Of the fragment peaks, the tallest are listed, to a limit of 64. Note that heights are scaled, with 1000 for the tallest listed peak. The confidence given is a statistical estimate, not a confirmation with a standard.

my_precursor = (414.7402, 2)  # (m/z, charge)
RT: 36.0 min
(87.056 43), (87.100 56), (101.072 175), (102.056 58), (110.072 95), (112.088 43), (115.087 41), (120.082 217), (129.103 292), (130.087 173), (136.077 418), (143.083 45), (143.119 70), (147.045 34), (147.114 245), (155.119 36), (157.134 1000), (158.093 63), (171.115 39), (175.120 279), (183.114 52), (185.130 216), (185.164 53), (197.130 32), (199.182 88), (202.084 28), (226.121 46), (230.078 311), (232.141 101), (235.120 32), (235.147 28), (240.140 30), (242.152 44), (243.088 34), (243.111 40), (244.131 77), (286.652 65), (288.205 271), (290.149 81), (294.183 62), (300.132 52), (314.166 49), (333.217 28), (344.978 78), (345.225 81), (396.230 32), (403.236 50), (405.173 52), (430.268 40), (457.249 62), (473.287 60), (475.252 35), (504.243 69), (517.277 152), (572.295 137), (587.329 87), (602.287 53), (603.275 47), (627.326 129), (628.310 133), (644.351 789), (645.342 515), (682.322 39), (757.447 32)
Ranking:
1. ALGNQLGR	0.99
PTMs: none | Monoisotopic mass: 827.4613 Da | Error: +5.4 ppm | Intensity explained: 41% | Cleavages seen: 6 of 7 | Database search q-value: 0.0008
Fragment ions: [(87.056, "immonium N"), (101.072, "immonium Q"), (112.088, "immonium R-17"), (157.134, "a2"), (158.093, "y1-17"), (175.120, "y1"), (185.130, "b2"), (232.141, "y2"), (242.152, "b3"), (300.132, "int GNQ"), (314.166, "y6-17(2+)"), (345.225, "y3"), (473.287, "y4"), (587.329, "y5"), (627.326, "y6-17"), (644.351, "y6")]

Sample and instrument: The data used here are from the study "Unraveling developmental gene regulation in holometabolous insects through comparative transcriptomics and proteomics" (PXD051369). Taxon: Bombyx mori. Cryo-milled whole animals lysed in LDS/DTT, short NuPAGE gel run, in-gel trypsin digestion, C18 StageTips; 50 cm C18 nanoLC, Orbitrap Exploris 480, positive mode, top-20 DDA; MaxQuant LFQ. Sample conditions: material: whole animal; time: egg, freshly laid (white); stage: egg. Digestion: trypsin. Instrument: Orbitrap Exploris 480 (fragmentation by HCD).